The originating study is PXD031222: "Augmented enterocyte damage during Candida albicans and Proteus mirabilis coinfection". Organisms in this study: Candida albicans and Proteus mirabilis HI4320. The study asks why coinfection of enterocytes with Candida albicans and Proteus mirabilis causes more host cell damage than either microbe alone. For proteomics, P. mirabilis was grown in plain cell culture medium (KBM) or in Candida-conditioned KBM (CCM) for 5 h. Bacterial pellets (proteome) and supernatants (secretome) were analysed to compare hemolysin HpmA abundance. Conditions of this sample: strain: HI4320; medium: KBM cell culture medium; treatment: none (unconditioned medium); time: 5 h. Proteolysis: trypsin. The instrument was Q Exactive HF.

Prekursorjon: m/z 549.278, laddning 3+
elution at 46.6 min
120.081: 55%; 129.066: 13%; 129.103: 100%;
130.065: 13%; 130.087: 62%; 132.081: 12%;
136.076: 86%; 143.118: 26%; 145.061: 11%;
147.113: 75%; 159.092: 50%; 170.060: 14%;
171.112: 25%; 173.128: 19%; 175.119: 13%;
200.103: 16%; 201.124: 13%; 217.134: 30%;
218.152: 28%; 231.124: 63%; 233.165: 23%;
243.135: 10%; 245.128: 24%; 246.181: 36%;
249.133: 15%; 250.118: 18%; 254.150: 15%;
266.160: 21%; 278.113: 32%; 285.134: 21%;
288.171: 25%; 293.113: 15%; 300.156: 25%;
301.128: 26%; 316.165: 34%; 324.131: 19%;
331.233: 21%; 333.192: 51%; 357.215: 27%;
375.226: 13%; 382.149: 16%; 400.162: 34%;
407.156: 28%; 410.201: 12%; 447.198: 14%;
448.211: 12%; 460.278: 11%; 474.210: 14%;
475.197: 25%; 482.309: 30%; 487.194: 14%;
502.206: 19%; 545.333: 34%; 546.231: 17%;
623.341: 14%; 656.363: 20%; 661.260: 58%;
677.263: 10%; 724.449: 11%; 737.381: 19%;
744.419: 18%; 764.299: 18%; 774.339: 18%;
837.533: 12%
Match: SSYHADLQAQGIEVK (confidence 99%)
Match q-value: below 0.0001
Observed mass: 1644.812 Da
Annotation: y1-H2O 129.103 | y1-NH3 130.087 | immonium Y 136.076 | y1 147.113 | y2 246.181 | internal ADL 300.156 | internal HAD 324.131 | y3-H2O 357.215 | y3 375.226 | a4 447.198 | b4 475.197 | internal YHAD 487.194 | y5 545.333 | b5 546.231 | y6-NH3 656.363 | b6 661.260 | y7 744.419 | b7 774.339
Apparently also in the isolation window: KHPFAQSLNYEIAK, 3+, precursor 549.29. Ions: y2 218.152 | b2 266.160 | y3 331.233 | y4 460.278 | y5 623.341 | y6 737.381